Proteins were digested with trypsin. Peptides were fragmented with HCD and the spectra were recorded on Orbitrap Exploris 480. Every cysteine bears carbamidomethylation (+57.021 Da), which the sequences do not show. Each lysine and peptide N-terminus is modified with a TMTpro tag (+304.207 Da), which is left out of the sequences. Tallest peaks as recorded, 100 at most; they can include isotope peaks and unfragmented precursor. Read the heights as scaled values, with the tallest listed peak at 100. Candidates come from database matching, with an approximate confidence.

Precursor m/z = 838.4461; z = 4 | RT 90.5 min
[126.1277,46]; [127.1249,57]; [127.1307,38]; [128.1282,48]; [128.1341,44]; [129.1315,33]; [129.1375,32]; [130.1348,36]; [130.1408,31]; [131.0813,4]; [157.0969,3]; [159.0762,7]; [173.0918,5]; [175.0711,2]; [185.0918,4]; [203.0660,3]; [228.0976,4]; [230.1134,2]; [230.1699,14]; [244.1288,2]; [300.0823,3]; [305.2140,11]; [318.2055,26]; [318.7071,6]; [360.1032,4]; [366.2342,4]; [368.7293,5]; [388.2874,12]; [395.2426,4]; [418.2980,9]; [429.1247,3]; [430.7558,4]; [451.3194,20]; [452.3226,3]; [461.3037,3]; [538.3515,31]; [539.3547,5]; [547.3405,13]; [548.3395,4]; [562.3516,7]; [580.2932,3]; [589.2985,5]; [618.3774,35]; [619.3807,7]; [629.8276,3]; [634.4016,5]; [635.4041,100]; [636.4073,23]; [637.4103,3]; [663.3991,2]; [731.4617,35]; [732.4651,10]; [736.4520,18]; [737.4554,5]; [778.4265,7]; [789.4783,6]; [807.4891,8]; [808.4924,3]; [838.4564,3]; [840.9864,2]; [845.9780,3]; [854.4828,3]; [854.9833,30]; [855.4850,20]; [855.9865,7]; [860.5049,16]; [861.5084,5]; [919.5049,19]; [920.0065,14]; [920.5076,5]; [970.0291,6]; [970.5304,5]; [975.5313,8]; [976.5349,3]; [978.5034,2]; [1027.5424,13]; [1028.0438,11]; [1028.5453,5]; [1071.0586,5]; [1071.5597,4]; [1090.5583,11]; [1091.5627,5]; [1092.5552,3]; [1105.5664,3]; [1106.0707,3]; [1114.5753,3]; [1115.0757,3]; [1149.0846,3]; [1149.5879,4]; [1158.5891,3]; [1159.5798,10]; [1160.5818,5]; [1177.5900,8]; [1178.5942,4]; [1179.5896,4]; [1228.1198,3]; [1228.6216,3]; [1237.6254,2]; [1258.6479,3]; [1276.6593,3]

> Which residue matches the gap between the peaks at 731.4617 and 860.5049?
It works out to 129.0432, which fits glutamate (E) (residue mass 129.0426).

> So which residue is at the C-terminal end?
Lysine, written K.

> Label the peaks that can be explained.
[(451.3194, "y1"), (538.3515, "y2"), (635.4041, "y3"), (318.2055, "y3++"), (736.4520, "y4"), (368.7293, "y4++"), (807.4891, "y5"), (978.5034, "y23+++"), (418.2980, "b1"), (547.3405, "b2"), (618.3774, "b3"), (731.4617, "b4"), (860.5049, "b5"), (975.5313, "b6"), (1090.5583, "b7"), (1177.5900, "b8"), (1276.6593, "b9"), (854.9833, "b10++"), (919.5049, "b11++"), (970.0291, "b12++"), (1027.5424, "b13++"), (1071.0586, "b14++"), (1114.5753, "b15++"), (789.4783, "y5-H2O"), (395.2426, "y5-H2O++"), (1159.5798, "b8-H2O"), (1258.6479, "b9-H2O"), (845.9780, "b10-H2O++"), (1105.5664, "b15-H2O++"), (1149.0846, "b16-H2O++"), (1228.1198, "b18-H2O++"), (1149.5879, "a8"), (131.0813, "int(SA-CO)"), (157.0969, "int(PS-CO)"), (159.0762, "int(SA)"), (173.0918, "int(AT)"), (175.0711, "int(SS)"), (185.0918, "int(PS)"), (203.0660, "int(DS)"), (230.1134, "int(ASA)"), (244.1288, "int(AAT)"), (360.1032, "int(EDD)"), (562.3516, "int(KE)"), (663.3991, "int(KET)"), (778.4265, "int(KETD)"), (305.2140, "tag ion"), (126.1277, "tag reporter"), (127.1249, "tag reporter"), (127.1307, "tag reporter"), (128.1282, "tag reporter"), (128.1341, "tag reporter"), (129.1315, "tag reporter"), (129.1375, "tag reporter"), (130.1348, "tag reporter"), (130.1408, "tag reporter"), (318.7071, "y3++ isotope"), (452.3226, "y1 isotope"), (539.3547, "y2 isotope"), (548.3395, "b2 isotope"), (619.3807, "b3 isotope"), (636.4073, "y3 isotope"), (637.4103, "y3 2nd isotope"), (732.4651, "b4 isotope"), (737.4554, "y4 isotope"), (808.4924, "y5 isotope"), (855.4850, "b10++ isotope"), (855.9865, "b10++ 2nd isotope"), (861.5084, "b5 isotope"), (920.0065, "b11++ isotope"), (920.5076, "b11++ 2nd isotope"), (970.5304, "b12++ isotope"), (976.5349, "b6 isotope"), (1028.0438, "b13++ isotope"), (1028.5453, "b13++ 2nd isotope"), (1071.5597, "b14++ isotope"), (1091.5627, "b7 isotope"), (1106.0707, "b15-H2O++ isotope"), (1115.0757, "b15++ isotope"), (1160.5818, "b8-H2O isotope"), (1178.5942, "b8 isotope"), (1179.5896, "b8 2nd isotope"), (1228.6216, "b18-H2O++ isotope")]

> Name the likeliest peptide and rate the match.
LEAIEDDSVKETDSSSASAATPSK
Confidence: 0.99

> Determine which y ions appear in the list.
y1, y2, y3, y4, y5 and y23.

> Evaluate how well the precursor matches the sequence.
That is an error of -0.2 ppm, since the calculated m/z is 838.4462.

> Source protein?
Ubiquitin carboxyl-terminal hydrolase 14 (USP14, P54578), residues 215 to 238.